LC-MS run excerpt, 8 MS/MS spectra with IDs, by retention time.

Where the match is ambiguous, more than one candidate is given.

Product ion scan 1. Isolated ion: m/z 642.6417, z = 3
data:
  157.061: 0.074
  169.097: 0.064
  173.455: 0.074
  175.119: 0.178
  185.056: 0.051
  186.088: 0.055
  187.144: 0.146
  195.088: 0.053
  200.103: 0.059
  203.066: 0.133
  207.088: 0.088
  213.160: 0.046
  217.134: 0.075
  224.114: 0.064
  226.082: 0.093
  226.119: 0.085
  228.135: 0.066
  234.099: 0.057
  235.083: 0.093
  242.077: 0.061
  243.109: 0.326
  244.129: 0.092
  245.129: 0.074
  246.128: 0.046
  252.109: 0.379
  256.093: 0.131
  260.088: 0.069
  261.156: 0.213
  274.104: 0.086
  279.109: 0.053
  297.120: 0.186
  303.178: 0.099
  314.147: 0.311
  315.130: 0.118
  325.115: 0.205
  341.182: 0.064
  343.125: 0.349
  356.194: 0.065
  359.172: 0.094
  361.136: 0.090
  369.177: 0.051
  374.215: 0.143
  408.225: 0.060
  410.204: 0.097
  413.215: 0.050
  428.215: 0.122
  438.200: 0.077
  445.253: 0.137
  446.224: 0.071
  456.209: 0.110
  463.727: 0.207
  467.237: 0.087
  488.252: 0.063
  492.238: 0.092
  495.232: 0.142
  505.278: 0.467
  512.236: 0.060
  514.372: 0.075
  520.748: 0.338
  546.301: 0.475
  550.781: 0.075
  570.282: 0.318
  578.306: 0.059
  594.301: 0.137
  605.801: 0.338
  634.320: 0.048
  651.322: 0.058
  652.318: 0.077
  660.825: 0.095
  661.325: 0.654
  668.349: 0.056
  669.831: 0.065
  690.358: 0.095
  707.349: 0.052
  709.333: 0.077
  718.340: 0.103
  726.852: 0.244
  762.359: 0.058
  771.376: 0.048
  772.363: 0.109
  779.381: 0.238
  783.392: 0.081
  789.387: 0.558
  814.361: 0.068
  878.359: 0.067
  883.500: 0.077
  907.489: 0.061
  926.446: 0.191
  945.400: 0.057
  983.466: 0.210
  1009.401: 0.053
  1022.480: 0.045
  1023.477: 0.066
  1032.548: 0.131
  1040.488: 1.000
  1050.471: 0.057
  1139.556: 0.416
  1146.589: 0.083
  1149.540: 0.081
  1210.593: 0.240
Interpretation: SDGTINQAVGGHQDTAAGAR (prob. 0.99)
Theoretical neutral mass: 1924.8987 Da | Error: +2.4 ppm | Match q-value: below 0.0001 | Source protein: Citrate lyase alpha chain (citF, D5RB15) | Species: Fusobacterium nucleatum
Fragment annotation:
ion	m/z
y1	175.119
y3	303.178
y4	374.215
y5	445.253
y6	546.301
y7	661.325
y8	789.387
y9	926.446
y9 2+	463.727
y10	983.466
y10 2+	492.238
y11	1040.488
y11 2+	520.748
y12	1139.556
y12 2+	570.282
y13	1210.593
y13 2+	605.801
y14 2+	669.831
y15 2+	726.852
y16 2+	783.392
b2	203.066
b3	260.088
b4	361.136
y8-H2O	771.376
y8-NH3	772.363
y11-H2O	1022.480
y11-NH3 2+	512.236
y14-H2O 2+	660.825
y15-NH3 2+	718.340
b2-H2O	185.056
b3-H2O	242.077
b4-H2O	343.125
b5-H2O	456.209
internal-GH	195.088
internal-QA	200.103
internal-TAA-H2O	226.119
internal-IN	228.135
internal-NQ	243.109
internal-TAA	244.129
internal-GGH	252.109
internal-DGT-H2O	256.093
internal-DGT	274.104
internal-NQA	314.147
internal-INQ	356.194
internal-NQAV	413.215

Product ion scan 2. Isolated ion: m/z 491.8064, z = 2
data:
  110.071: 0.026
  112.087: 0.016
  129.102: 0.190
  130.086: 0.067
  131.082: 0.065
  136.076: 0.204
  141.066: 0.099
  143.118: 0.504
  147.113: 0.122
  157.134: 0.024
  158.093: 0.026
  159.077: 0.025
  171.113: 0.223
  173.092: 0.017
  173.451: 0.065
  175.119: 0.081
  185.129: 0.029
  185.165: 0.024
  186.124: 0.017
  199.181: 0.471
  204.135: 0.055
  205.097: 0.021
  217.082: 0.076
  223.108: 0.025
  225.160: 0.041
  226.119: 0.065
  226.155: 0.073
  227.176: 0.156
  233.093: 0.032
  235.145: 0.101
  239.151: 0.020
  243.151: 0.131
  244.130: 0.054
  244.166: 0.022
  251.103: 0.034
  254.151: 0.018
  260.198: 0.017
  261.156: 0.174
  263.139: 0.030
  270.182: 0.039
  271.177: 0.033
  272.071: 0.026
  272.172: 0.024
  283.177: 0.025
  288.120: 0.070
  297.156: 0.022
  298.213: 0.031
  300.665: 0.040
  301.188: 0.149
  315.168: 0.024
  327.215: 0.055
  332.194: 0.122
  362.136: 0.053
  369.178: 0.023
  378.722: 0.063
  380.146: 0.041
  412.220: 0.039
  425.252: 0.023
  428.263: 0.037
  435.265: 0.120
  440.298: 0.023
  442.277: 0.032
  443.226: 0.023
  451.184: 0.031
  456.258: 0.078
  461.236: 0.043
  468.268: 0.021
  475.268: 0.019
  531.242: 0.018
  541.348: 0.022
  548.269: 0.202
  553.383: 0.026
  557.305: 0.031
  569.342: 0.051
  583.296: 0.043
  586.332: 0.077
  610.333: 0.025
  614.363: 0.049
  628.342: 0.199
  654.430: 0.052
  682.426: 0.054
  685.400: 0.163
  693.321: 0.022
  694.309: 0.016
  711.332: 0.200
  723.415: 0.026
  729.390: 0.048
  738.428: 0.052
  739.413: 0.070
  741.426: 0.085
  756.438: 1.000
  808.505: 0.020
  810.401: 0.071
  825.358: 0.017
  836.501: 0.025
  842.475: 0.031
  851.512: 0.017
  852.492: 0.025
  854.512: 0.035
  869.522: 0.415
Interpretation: ILAVREPGK (prob. 0.99)
Theoretical neutral mass: 981.5971 Da | Error: +1.2 ppm | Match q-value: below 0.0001 | Source protein: Beta-eliminating lyase (tnaA, D5RF17) | Species: Fusobacterium nucleatum
Fragment annotation:
ion	m/z
y1	147.113
y2	204.135
y3	301.188
y5	586.332
y6	685.400
y7	756.438
y7 2+	378.722
y8	869.522
y8 2+	435.265
b2	227.176
b3	298.213
b5	553.383
b6	682.426
b8	836.501
y1-H2O	129.102
y1-NH3	130.086
y2-H2O	186.124
y3-H2O	283.177
y4-H2O	412.220
y7-H2O	738.428
y7-NH3	739.413
y8-H2O	851.512
y8-NH3	852.492
a2	199.181
a6	654.430
a8	808.505
internal-LA-CO	157.134
internal-LA	185.129
internal-AVR	327.215
internal-LAVR	440.298
internal-AVRE	456.258
Imm-R-NH3	112.087
Likely co-fragmented peptide: GLVYSEANK/2 at m/z 490.76, with b2 171.113, y2 261.156, b3 270.182, y3 332.194, y4 461.236, y5 548.269, y6 711.332, y7 810.401

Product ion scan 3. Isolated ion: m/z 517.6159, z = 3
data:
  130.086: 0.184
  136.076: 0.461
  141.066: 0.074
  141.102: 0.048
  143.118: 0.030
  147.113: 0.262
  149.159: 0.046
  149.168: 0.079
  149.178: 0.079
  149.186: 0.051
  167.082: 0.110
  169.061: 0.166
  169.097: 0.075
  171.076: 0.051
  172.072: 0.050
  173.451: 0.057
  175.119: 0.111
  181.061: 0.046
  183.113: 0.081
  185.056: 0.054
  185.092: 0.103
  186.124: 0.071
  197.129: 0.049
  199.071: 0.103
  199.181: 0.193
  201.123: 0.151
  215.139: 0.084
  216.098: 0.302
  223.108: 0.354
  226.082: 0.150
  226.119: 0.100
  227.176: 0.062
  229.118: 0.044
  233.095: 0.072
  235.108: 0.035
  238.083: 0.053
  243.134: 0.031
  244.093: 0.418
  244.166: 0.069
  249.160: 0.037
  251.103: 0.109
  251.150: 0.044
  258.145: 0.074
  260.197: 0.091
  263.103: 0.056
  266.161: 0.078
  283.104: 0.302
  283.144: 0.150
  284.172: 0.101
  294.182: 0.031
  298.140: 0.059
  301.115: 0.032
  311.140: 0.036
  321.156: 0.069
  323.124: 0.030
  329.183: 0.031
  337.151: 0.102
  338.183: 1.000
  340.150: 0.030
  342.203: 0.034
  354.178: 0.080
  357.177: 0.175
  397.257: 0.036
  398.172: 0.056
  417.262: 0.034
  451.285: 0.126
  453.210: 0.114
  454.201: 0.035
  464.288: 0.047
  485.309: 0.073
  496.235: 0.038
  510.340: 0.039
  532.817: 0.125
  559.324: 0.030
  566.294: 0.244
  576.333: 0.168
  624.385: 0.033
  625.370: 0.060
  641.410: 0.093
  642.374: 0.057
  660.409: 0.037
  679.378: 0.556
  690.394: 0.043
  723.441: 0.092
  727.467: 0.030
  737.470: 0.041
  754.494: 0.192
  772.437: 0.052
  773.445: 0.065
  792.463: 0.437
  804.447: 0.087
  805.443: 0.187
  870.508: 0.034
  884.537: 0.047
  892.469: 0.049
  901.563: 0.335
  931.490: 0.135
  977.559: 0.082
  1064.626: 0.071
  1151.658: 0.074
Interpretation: EGNVSYFIRPQIK (prob. 0.99)
Theoretical neutral mass: 1549.8253 Da | Error: +0.4 ppm | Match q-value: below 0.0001 | Source protein: TonB-dependent receptor plug domain protein (HMPREF0397_1632, D5REJ7) | Species: Fusobacterium nucleatum
Fragment annotation:
ion	m/z
y1	147.113
y2	260.197
y4	485.309
y5	641.410
y6	754.494
y7	901.563
y7 2+	451.285
y8	1064.626
y8 2+	532.817
y9	1151.658
y9 2+	576.333
b3	301.115
y1-NH3	130.086
y5-NH3	624.385
y6-NH3	737.470
y7-NH3	884.537
b2-H2O	169.061
b3-H2O	283.104
internal-SYF	398.172
internal-FIR	417.262
Imm-Y	136.076
Likely co-fragmented peptide: NEILLDYR/2 at m/z 518.28, with y1 175.119, b2 244.093, y2 338.183, b3 357.177, y3 453.210, y4 566.294, y5 679.378, y6 792.463

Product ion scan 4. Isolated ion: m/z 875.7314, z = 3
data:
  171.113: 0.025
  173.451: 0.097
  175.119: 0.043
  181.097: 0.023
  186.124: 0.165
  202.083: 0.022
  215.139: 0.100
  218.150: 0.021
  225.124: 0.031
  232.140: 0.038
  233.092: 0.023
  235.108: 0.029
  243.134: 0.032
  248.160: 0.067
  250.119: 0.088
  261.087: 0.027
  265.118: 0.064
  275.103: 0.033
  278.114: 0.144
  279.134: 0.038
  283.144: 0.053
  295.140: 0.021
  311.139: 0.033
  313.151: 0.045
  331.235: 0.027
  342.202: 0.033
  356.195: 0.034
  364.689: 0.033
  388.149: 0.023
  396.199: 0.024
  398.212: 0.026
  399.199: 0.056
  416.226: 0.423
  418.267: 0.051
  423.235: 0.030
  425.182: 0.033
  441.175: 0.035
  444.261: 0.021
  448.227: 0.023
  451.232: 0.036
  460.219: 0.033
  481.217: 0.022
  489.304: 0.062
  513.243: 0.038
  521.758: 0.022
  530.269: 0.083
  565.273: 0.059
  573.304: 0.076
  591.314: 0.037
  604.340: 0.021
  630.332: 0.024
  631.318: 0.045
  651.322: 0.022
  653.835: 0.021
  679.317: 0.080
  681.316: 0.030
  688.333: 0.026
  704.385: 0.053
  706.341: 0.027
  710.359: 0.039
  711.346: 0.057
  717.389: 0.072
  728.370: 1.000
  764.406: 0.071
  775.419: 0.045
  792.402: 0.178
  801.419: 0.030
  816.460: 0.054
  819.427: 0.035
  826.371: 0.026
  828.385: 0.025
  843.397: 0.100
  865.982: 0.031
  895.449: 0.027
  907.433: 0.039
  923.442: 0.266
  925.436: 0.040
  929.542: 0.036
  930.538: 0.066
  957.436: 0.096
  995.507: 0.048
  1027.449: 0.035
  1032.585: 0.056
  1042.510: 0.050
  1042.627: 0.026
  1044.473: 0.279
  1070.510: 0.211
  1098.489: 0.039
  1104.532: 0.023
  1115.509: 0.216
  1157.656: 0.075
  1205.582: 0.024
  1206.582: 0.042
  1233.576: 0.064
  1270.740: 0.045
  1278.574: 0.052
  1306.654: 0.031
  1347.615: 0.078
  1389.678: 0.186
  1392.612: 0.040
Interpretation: LEAHNGGLMFYNYASNDPTNPSGR (prob. 0.99)
Theoretical neutral mass: 2624.1714 Da | Error: +0.4 ppm | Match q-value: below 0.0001 | Source protein: Autotransporter beta-domain protein (HMPREF0397_1283, D5RDJ8) | Species: Fusobacterium nucleatum
Fragment annotation:
ion	m/z
y1	175.119
y2	232.140
y4	416.226
y5	530.269
y6	631.318
y7	728.370
y7 2+	364.689
y8	843.397
y9	957.436
y10	1044.473
y11	1115.509
y12	1278.574
y13	1392.612
b2	243.134
b4	451.232
b5	565.273
b5 2+	283.144
b7	679.317
b8	792.402
b9	923.442
b10	1070.510
b11	1233.576
b12	1347.615
y4-H2O	398.212
y4-NH3	399.199
y5-NH3	513.243
y7-H2O	710.359
y7-NH3	711.346
y8-NH3	826.371
y10-NH3	1027.449
y11-NH3	1098.489
b2-H2O	225.124
a2	215.139
a4	423.235
a7	651.322
a8	764.406
a9	895.449
a10	1042.510
a11	1205.582
internal-GL	171.113
internal-SN	202.083
internal-YA	235.108
internal-YN-CO	250.119
internal-YN	278.114
internal-PTN-H2O	295.140
internal-FY	311.139
internal-PTN	313.151
internal-ASND	388.149
internal-FYN	425.182
internal-YNY	441.175
Likely co-fragmented peptide: EYGKIDILVNNAGITK/2 at m/z 874.48, with y2 248.160, y4 418.267, y5 489.304, b5 591.314, b6 706.341, y7 717.389, y8 816.460, b7 819.427, y9 929.542, y10 1042.627, y11 1157.656, y12 1270.740

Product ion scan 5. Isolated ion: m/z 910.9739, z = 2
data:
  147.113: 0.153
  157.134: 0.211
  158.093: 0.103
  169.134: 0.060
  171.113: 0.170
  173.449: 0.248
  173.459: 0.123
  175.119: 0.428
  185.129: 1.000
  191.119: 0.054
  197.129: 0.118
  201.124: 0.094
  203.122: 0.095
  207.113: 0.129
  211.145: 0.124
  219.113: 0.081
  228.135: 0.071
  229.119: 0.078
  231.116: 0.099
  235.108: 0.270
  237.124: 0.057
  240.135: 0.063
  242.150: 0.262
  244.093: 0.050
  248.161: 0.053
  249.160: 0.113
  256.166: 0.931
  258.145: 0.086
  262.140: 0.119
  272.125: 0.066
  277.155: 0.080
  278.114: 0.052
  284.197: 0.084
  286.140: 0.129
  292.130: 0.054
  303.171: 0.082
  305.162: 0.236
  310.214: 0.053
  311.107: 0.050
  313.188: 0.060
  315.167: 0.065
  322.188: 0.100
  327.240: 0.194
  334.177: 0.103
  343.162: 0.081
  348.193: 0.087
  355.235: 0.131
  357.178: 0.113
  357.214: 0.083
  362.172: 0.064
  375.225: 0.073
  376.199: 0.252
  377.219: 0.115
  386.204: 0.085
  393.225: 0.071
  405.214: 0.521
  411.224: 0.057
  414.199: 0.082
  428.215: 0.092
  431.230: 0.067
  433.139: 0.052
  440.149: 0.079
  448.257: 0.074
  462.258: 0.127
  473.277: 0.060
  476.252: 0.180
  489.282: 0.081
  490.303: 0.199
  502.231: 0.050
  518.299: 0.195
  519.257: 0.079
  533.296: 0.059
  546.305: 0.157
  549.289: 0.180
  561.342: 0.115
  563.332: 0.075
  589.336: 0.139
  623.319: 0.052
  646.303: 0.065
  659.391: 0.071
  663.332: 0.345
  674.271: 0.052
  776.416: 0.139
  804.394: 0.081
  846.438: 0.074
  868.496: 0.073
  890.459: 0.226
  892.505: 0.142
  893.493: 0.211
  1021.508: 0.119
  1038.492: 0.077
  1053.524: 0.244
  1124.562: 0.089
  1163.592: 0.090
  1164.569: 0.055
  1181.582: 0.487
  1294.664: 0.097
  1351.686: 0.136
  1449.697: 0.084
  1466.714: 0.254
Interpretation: LAAVDGIGAYNINSSLDK (prob. 0.99)
Theoretical neutral mass: 1819.9316 Da | Error: +0.9 ppm | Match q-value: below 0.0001 | Source protein: Autotransporter beta-domain protein (HMPREF0397_0697, D5RBW2) | Species: Fusobacterium nucleatum
Fragment annotation:
ion	m/z
y1	147.113
y2	262.140
y3	375.225
y4	462.258
y5	549.289
y6	663.332
y7	776.416
y8	890.459
y9	1053.524
y10	1124.562
y11	1181.582
y12	1294.664
y13	1351.686
y14	1466.714
b2	185.129
b3	256.166
b4	355.235
y3-H2O	357.214
y6-NH3	646.303
y14-NH3	1449.697
a2	157.134
a4	327.240
internal-GIG	228.135
internal-AAV	242.150
internal-VDG	272.125
internal-AVD	286.140
internal-GAY	292.130
internal-INS	315.167
internal-AVDG	343.162
internal-AAVD	357.178
internal-IGAY	405.214

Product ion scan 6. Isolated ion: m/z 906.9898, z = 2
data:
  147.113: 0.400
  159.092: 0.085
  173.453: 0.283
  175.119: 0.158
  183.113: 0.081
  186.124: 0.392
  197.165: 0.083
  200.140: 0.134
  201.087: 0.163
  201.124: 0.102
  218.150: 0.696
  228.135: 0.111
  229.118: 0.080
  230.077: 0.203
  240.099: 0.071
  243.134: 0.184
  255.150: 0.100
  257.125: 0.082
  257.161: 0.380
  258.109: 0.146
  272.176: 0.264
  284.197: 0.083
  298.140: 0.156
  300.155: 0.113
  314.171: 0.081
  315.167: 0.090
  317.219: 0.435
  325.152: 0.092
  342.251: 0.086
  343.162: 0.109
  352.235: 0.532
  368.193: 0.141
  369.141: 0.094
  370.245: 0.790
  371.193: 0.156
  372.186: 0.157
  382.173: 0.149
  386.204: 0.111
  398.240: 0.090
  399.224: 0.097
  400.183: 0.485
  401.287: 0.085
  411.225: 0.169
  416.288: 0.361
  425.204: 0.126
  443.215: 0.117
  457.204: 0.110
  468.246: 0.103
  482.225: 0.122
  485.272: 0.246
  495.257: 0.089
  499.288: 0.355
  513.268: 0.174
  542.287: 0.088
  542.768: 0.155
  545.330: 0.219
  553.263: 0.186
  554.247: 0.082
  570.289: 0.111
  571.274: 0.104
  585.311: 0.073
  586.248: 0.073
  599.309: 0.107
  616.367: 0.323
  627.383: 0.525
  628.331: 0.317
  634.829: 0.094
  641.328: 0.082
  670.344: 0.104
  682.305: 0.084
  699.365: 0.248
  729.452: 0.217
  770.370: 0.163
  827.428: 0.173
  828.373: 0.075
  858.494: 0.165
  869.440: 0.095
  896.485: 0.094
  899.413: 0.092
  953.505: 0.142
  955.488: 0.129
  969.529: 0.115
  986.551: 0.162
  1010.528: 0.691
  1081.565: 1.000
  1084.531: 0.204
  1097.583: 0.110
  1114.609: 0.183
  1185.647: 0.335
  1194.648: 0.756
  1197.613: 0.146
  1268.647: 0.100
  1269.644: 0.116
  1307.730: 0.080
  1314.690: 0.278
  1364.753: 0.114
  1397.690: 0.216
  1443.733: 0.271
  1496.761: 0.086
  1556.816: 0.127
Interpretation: AGKLEEAQQELAEVVAK (prob. 0.99)
Theoretical neutral mass: 1811.9629 Da | Error: +1.2 ppm | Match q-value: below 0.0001 | Source protein: Formimidoylglutamase (hutG, Q8RFN0) | Species: Fusobacterium nucleatum
Fragment annotation:
ion	m/z
y1	147.113
y2	218.150
y3	317.219
y4	416.288
y5	545.330
y6	616.367
y7	729.452
y8	858.494
y9	986.551
y10	1114.609
y11	1185.647
y12	1314.690
y13	1443.733
y14	1556.816
b3	257.161
b4	370.245
b5	499.288
b6	628.331
b7	699.365
b8	827.428
b9	955.488
b10	1084.531
b10 2+	542.768
b11	1197.613
b11 2+	599.309
b12	1268.647
b12 2+	634.829
b13	1397.690
b14	1496.761
y2-H2O	200.140
y2-NH3	201.124
y9-NH3	969.529
y10-NH3	1097.583
b4-H2O	352.235
a4	342.251
internal-GK	186.124
internal-EA	201.087
internal-EV	229.118
internal-QE-H2O	240.099
internal-LE	243.134
internal-QQ	257.125
internal-QE	258.109
internal-AEV	300.155
internal-ELA	314.171
internal-QEL	371.193
internal-AEVV	399.224
internal-LEEA	443.215
internal-EAQQ	457.204
b12 isotope	1269.644

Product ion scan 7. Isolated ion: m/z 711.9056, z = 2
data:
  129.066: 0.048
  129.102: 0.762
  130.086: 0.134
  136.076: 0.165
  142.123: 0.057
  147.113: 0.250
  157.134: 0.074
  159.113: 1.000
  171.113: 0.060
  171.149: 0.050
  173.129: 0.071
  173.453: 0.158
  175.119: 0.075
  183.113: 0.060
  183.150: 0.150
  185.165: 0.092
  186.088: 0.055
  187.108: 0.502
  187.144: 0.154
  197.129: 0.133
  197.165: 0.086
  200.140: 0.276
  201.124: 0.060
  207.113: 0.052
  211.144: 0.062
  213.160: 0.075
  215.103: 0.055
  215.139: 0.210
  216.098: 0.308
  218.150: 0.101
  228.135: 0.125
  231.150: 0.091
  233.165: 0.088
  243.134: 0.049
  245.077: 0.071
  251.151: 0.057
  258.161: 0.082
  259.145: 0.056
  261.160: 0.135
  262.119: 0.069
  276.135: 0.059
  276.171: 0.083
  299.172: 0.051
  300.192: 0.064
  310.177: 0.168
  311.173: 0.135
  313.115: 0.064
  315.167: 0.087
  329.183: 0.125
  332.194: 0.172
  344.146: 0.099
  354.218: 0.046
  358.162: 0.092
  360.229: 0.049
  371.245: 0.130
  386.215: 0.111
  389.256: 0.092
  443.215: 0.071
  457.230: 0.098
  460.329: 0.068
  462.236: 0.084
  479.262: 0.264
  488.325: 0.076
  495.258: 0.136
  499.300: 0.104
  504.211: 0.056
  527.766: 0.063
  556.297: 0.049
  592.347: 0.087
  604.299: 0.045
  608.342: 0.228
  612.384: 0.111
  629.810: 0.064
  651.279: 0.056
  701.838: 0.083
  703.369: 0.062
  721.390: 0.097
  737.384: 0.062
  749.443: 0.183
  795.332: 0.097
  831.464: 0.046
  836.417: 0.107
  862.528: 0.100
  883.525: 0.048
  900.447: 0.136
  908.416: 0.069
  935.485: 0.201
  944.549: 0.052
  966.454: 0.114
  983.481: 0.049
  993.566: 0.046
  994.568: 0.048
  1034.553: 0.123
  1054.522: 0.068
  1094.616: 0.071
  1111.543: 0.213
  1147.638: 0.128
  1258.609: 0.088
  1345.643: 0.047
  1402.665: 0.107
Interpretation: KFLVVDEIFNAK (prob. 0.99)
Theoretical neutral mass: 1421.7919 Da | Error: +3.4 ppm | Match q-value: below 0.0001 | Source protein: Autotransporter beta-domain protein (HMPREF0397_1159, D5RD74) | Species: Fusobacterium nucleatum
Fragment annotation:
ion	m/z
y1	147.113
y2	218.150
y3	332.194
y4	479.262
y5	592.347
y6	721.390
y7	836.417
y8	935.485
y9	1034.553
y10	1147.638
b2	276.171
b3	389.256
b4	488.325
b7	831.464
b8	944.549
y1-H2O	129.102
y1-NH3	130.086
y2-H2O	200.140
y2-NH3	201.124
y3-NH3	315.167
y4-NH3	462.236
b2-H2O	258.161
b2-NH3	259.145
b3-H2O	371.245
a4	460.329
internal-VDE	344.146
internal-DEI	358.162
internal-FLV	360.229
internal-VVDE	443.215
internal-VDEI	457.230

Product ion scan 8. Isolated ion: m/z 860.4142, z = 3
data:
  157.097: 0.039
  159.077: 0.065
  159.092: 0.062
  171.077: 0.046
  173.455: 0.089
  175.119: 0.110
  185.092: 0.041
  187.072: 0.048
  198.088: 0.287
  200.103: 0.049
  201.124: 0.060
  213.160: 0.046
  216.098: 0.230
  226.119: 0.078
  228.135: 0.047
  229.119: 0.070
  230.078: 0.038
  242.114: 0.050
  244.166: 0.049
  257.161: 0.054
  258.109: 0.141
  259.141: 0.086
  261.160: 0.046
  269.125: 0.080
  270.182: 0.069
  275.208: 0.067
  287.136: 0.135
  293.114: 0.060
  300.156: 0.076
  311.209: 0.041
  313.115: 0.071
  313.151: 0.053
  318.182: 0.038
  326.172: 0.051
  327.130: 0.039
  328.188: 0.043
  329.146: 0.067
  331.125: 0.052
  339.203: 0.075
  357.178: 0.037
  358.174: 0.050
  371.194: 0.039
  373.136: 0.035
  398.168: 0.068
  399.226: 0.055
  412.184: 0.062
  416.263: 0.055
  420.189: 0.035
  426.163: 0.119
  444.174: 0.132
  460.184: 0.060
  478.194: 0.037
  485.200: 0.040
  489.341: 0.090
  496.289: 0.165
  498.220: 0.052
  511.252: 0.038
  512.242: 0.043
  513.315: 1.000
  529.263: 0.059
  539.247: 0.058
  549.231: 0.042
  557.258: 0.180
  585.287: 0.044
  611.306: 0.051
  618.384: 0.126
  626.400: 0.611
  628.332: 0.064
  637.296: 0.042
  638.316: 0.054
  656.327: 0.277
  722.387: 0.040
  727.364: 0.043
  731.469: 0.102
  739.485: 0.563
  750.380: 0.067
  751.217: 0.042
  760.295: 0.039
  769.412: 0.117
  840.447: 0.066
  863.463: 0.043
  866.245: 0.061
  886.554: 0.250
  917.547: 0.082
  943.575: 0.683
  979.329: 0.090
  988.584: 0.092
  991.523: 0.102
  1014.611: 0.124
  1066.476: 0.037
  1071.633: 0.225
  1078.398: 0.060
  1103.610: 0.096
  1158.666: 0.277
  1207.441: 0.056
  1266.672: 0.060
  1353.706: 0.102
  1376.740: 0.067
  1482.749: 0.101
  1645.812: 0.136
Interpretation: ASGAAFDNTVYESYDAWIETIKK (prob. 0.99)
Theoretical neutral mass: 2578.2227 Da | Error: -0.8 ppm | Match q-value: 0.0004 | Source protein: Uncharacterized protein (HMPREF0397_1474, D5RE39) | Species: Fusobacterium nucleatum
Fragment annotation:
ion	m/z
y2	275.208
y4	489.341
y5	618.384
y6	731.469
y7	917.547
y8	988.584
y9	1103.610
y10	1266.672
y11	1353.706
y12	1482.749
y13	1645.812
b2	159.077
b3	216.098
b4	287.136
b5	358.174
b3-H2O	198.088
b4-H2O	269.125
a4	259.141
Imm-W	159.092

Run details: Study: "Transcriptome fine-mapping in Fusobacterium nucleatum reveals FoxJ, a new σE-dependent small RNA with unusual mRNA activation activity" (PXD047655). The biological source of the sample is Fusobacterium nucleatum subsp. nucleatum ATCC 23726. The sample: strain: ATCC 23726; material: cells; genome: NZ_CP028109.1. Peptides were produced with trypsin as the protease. Spectra were recorded on Orbitrap Fusion using HCD fragmentation.